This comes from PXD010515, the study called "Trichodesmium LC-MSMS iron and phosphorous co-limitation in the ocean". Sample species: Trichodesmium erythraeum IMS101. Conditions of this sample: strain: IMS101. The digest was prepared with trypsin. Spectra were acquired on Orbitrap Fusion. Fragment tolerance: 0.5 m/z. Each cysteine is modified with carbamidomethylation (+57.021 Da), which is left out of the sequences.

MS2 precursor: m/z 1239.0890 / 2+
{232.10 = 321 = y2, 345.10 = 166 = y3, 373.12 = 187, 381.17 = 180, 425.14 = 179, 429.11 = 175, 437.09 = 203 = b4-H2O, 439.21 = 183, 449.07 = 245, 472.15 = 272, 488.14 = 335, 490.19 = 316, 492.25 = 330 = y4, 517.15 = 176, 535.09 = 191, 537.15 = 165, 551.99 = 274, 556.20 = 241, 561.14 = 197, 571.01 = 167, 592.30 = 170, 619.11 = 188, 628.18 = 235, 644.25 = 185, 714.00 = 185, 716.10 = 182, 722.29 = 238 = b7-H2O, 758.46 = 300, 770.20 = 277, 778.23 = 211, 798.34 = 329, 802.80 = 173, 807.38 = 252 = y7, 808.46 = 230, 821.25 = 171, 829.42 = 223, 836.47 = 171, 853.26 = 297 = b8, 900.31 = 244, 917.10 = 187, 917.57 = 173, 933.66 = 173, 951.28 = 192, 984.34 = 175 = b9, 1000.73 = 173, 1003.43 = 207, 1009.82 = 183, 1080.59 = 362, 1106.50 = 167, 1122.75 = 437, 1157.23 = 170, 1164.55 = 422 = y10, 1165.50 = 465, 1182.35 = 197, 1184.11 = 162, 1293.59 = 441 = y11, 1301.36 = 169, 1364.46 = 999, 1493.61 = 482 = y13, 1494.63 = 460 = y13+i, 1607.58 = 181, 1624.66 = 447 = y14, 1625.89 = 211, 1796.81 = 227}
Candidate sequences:
* YGM(+15.99)SDLGLMSLETQQSEVFLGR | high, 90%
Modifications: oxidation on M3 | Monoisotopic mass: 2476.1614 Da | Precursor mass error: +0.8 ppm | Intensity explained: 26% | Source protein: ATP-dependent zinc metalloprotease FtsH (ftsH, Q10W04) | Residues: 527-548 | Taxon: Trichodesmium erythraeum | Order not shown by the fragments: Y1-L8, S10-L11, T13-Q15, S16-V18, G21-R22